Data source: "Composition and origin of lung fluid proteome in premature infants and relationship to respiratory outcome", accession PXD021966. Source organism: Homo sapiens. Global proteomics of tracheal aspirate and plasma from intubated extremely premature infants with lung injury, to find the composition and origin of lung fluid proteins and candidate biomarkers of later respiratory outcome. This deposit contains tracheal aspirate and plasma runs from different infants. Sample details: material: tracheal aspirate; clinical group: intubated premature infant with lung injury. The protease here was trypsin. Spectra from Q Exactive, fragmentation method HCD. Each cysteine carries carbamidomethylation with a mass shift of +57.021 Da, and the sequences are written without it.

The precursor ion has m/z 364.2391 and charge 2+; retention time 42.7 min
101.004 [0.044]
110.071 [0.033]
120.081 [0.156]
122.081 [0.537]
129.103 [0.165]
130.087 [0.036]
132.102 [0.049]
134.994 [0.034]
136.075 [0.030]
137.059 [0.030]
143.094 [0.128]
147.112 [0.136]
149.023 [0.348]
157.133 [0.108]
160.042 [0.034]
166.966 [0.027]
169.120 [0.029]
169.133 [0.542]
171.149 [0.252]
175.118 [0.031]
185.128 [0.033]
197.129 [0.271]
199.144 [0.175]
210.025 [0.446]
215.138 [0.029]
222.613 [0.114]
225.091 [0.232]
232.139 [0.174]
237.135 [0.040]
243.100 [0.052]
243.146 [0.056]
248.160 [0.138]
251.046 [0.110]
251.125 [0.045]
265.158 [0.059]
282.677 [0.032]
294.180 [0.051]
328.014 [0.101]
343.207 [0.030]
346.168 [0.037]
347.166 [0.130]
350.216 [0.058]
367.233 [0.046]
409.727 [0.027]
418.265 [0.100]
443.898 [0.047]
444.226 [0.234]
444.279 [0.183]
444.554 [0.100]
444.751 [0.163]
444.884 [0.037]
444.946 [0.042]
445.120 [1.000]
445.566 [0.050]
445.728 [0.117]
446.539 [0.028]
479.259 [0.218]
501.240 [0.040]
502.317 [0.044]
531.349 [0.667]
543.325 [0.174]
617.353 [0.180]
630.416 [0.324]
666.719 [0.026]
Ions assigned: y1 (147.112), y2 (248.160), y4 (418.265), y5 (531.349), y6 (630.416), b2 (197.129), b4 (367.233), y1-H2O (129.103), y1-NH3 (130.087), a2 (169.133)
Matches: {"PVLGLTK": "99%"}
Formula: C34H62N8O9
Mass error: -0.5 ppm
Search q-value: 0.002
From protein: Galectin-3-binding protein (LGALS3BP, Q08380)
Protein's organism: Homo sapiens
Precursor neutral mass: 726.464 Da
Termini: one end was not made by the enzyme
Residues whose order the peaks leave open: none